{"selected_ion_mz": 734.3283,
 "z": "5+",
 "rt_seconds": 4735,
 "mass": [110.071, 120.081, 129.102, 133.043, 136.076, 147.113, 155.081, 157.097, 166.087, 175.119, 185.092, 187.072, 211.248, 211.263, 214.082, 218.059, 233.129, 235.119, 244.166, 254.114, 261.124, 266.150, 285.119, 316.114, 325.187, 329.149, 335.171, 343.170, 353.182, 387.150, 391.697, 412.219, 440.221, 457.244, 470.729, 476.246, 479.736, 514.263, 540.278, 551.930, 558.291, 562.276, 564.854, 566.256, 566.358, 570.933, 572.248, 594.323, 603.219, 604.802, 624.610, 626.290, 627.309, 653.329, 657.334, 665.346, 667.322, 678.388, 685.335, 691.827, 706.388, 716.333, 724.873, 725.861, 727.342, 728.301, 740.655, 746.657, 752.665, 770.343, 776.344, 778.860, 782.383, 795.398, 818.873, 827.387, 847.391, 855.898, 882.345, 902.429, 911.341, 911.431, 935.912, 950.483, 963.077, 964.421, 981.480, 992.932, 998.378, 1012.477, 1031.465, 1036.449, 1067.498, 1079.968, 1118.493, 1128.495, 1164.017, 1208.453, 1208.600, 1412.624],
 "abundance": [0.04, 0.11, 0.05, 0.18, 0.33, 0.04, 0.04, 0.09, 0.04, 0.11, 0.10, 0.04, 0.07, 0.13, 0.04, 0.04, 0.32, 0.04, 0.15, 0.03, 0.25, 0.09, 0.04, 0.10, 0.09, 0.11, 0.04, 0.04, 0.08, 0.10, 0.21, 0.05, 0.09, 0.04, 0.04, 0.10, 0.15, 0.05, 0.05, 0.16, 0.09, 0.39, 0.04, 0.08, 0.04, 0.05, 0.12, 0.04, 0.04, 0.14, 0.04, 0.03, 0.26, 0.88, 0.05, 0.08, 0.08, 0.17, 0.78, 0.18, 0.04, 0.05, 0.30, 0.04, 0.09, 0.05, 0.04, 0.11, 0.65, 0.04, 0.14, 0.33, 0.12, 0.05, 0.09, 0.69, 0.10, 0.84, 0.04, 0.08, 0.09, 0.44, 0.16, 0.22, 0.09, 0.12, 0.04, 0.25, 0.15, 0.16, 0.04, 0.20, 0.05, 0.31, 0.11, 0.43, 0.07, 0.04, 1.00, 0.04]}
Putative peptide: SPVQC(cam)LPPASSGC(cam)APSSGGC(cam)GPSSEGGC(cam)FLNHHRR
Match confidence: fairly confident, 95%
Could also be: none
Mods: carbamidomethylation on C5, carbamidomethylation on C13, carbamidomethylation on C20 and carbamidomethylation on C28
Formula: C148H231N51O51S4
Error: +3.2 ppm
Bonds covered: 19 of 34
Neutral mass: 3666.605 Da
Order taken from the database: S1-P2, V3-Q4, P8-A9, S10-C13, G26-R34
Assigned peaks:
mz,ion
110.071,imm. H
120.081,imm. F
133.043,imm. C(cam)
155.081,internal-GP
157.097,a2
175.119,y1
185.092,b2
187.072,internal-EG
218.059,internal-GC(cam)
266.150,b3-18
325.187,internal-PVQ
353.182,internal-PPAS
412.219,b4
551.930,y14^3
570.933,y15^3
572.248,b5
627.309,y10^2
667.322,b6-18
685.335,b6
691.827,y11^2
752.665,y21^3
770.343,y13-17^2
776.344,y22^3
778.860,y13^2
782.383,b7
818.873,y14-17^2
827.387,y14^2
847.391,y15-17^2
855.898,y15^2
935.912,y16^2
950.483,b9
964.421,y17^2
992.932,y18^2
1036.449,y19^2
1079.968,y20^2
1128.495,y21^2
1164.017,y22^2
1412.624,b14

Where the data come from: Material from Homo sapiens was analysed. Recorded for this sample: material: stimulated saliva; extract: LysC and trypsin digest; method: nano-LC C18 reversed phase, Q Exactive HF, top12 DDA HCD. The digestion used trypsin. Precursors were fragmented using HCD.